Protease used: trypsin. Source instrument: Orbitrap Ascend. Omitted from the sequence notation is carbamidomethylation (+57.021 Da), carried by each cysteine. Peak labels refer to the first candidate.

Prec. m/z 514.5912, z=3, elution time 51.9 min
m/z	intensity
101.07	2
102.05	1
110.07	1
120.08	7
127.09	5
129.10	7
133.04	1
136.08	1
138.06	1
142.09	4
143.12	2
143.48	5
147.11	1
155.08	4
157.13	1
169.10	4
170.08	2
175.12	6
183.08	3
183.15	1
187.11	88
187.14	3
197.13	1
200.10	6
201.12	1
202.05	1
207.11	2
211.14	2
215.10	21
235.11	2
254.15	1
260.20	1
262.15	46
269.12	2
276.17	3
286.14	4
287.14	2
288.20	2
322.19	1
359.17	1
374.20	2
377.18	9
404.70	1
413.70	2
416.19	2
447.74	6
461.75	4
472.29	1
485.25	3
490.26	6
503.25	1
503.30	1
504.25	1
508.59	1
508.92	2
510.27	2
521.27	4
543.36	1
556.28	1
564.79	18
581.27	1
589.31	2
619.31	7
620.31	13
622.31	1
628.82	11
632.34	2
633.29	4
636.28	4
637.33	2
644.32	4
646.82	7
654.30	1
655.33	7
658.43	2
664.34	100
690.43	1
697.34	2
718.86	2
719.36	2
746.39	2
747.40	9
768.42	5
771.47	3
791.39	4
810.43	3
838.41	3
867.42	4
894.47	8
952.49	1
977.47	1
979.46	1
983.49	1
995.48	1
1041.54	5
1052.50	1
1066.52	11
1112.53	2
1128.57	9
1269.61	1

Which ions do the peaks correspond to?
101.07 [immonium Q], 102.05 [immonium E], 120.08 [immonium F], 175.12 [y1], 187.11 [a2], 200.10 [internal AQ], 207.11 [internal SF-28], 215.10 [b2], 235.11 [internal SF], 262.15 [y2], 269.12 [internal AQS-18], 276.17 [internal FK], 286.14 [b3], 287.14 [internal AQS], 359.17 [y3-18], 374.20 [y6(2+)], 377.18 [y3], 447.74 [y7(2+)], 490.26 [y4], 508.59 [prec-18(3+)], 508.92 [prec-18(3+) M+1], 510.27 [internal SFFK], 521.27 [y8(2+)], 564.79 [y9(2+)], 619.31 [y5], 620.31 [y10-17(2+)], 628.82 [y10(2+)], 655.33 [y11-18(2+)], 664.34 [y11(2+)], 747.40 [y6], 894.47 [y7], 1041.54 [y8], 1052.50 [b9], 1128.57 [y9]

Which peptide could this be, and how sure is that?
- DVAQSFFKELN[Deamidated]SR, 99%

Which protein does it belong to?
Condensin complex subunit 1 (dpy-28, Q9U2M1), residues 1255 to 1267.

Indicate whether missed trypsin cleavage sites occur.
missed=1; after K8.

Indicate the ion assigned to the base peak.
What appears at m/z 664.34 is y11(2+), namely the last 11 residues (AQSFFKELNSR), charge 2+.